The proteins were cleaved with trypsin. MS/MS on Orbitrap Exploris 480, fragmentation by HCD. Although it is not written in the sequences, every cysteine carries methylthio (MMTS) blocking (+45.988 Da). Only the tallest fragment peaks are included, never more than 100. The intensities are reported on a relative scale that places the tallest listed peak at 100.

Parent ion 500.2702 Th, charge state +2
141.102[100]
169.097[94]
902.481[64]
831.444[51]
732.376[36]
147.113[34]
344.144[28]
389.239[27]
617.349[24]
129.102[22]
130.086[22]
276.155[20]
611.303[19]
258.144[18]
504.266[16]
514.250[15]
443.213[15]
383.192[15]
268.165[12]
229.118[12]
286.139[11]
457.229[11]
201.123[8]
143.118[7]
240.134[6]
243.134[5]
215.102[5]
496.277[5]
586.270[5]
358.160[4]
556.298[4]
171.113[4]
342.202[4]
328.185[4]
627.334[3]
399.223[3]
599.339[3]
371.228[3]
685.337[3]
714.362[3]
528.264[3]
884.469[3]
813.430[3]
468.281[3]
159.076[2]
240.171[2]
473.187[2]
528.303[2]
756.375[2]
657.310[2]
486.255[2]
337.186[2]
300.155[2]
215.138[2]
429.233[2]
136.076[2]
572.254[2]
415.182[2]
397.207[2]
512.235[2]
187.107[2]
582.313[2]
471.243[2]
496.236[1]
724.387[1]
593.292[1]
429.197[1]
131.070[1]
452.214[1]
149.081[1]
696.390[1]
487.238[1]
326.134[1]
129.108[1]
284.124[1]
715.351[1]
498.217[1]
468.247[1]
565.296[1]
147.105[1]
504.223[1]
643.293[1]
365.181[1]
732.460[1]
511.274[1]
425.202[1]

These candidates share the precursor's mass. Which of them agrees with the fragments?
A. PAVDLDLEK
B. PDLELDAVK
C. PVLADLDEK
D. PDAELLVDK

A, peptide PAVDLDLEK.

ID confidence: 99%
Labelled peaks:
y1-H2O	129.102
y1-NH3	130.086
a2	141.102
AV-CO internal	143.118
y1	147.113
b2	169.097
AV internal	171.113
VD-CO internal	187.107
DL-CO internal	201.123
VD internal	215.102
LE-CO internal	215.138
DL internal	229.118
a3	240.171
LE internal	243.134
y2-H2O	258.144
b3	268.165
y2	276.155
AVD internal	286.139
VDL internal	328.185
LDL internal	342.202
DLD internal	344.144
DLE internal	358.160
b4-H2O	365.181
y3-H2O	371.228
b4	383.192
y3	389.239
AVDL internal	399.223
VDLD internal	443.213
DLDL internal	457.229
a5	468.281
LDLE internal	471.243
y4-H2O	486.255
y4-NH3	487.238
b5	496.277
y4	504.266
b6-H2O	593.292
y5-H2O	599.339
b6	611.303
y5	617.349
a7	696.390
y6-H2O	714.362
y6-NH3	715.351
b7	724.387
y6	732.376
y7-H2O	813.430
y7	831.444
y8-H2O	884.469
y8	902.481